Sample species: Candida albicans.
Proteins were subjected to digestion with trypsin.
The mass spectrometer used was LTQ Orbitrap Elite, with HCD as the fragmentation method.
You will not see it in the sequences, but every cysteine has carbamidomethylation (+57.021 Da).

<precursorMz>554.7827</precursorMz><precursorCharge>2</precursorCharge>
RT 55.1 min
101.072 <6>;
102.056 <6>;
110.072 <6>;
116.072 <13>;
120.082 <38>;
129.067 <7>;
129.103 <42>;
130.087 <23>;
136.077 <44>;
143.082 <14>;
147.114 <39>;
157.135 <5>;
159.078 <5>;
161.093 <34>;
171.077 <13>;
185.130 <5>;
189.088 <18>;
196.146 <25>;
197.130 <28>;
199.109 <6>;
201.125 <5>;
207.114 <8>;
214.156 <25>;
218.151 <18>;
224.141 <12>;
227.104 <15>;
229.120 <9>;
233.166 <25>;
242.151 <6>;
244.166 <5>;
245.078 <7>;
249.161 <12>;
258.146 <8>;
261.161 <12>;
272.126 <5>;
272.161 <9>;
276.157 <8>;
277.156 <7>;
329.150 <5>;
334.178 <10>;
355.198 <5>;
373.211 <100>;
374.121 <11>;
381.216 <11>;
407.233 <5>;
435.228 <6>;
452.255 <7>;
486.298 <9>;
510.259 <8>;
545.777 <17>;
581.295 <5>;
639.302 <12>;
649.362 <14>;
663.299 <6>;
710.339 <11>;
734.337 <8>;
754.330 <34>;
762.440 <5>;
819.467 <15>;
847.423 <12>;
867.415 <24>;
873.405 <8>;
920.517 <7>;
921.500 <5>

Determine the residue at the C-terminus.
That is lysine (K).

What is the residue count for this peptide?
Number of residues: 9.

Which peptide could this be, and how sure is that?
QLLDEEYAK (99%)

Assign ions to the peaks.
147.114 is y1 | 218.151 is y2 | 381.216 is y3 | 510.259 is y4 | 639.302 is y5 | 754.330 is y6 | 867.415 is y7 | 242.151 is b2 | 129.103 is y1-H2O | 130.087 is y1-NH3 | 201.125 is y2-NH3 | 224.141 is b2-H2O | 452.255 is b4-H2O | 581.295 is b5-H2O | 710.339 is b6-H2O | 873.405 is b7-H2O | 101.072 is a1 | 214.156 is a2 | 545.777 is p-H2O(2+) | 374.121 is DEE internal | 102.056 is imm. E | 136.077 is imm. Y
Further peaks fit a co-eluting peptide: TSTGIYIPEK [z=2] - 189.088 is b2 | 276.157 is y2 | 373.211 is y3 | 486.298 is y4 | 649.362 is y5 | 762.440 is y6 | 819.467 is y7 | 920.517 is y8